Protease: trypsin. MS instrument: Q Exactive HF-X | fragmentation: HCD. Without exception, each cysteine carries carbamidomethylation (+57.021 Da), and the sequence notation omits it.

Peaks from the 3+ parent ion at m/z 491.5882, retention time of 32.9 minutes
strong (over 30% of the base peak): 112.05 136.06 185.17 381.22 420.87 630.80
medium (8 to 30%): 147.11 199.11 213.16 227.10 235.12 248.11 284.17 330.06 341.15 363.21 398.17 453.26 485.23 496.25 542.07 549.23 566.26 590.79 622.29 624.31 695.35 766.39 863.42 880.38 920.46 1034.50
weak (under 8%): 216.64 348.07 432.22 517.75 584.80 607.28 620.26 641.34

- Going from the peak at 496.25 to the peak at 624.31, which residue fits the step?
  The two peaks differ by 128.06; this matches glutamine (Q), residue mass 128.06.

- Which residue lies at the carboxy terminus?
  K, that is, lysine.

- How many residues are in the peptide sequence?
  It contains 14 residues.

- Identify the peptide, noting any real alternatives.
  VIPENGPAAQDPHK, 0.99

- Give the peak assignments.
  147.11 y1
284.17 y2
381.22 y3
496.25 y4
624.31 y5
695.35 y6
766.39 y7
432.22 y8^2+
920.46 y9
1034.50 y10
517.75 y10^2+
630.80 y12^2+
420.87 y12^3+
213.16 b2
363.21 y3-18
607.28 y5-17
622.29 y12-17^2+
185.17 a2
199.11 internal PE-28
227.10 internal PE
235.12 internal PH
341.15 internal PEN
398.17 internal PENG
566.26 internal PENGPA